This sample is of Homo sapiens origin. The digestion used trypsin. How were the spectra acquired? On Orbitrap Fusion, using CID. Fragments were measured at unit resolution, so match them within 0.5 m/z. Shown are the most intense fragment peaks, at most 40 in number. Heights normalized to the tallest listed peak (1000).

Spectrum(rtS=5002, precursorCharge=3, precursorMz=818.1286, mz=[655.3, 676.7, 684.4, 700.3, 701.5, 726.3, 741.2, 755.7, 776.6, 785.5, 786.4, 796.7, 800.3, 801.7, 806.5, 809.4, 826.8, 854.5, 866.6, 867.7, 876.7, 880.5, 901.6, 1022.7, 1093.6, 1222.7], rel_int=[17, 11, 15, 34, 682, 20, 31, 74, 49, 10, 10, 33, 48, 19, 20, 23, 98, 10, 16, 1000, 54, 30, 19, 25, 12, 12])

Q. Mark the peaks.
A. [(701.5, "y4+"), (755.7, "b4+"), (1022.7, "b7+"), (741.2, "b11++"), (776.6, "b12++"), (876.7, "b14++"), (867.7, "b14-H2O++"), (826.8, "b5+ or b13++")]

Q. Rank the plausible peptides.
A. (tmt)-EK(ac)LIAPVAEEEATVPNNK(tmt) [very high, 99%]

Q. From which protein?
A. L-lactate dehydrogenase B chain (LDHB, P07195), residues 6 to 23.

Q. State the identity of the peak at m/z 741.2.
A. It is b11++ at m/z 741.2: the first 11 residues (EKLIAPVAEEE), charge 2+.

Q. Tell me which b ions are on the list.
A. b4, b7, b11, b12 and b14.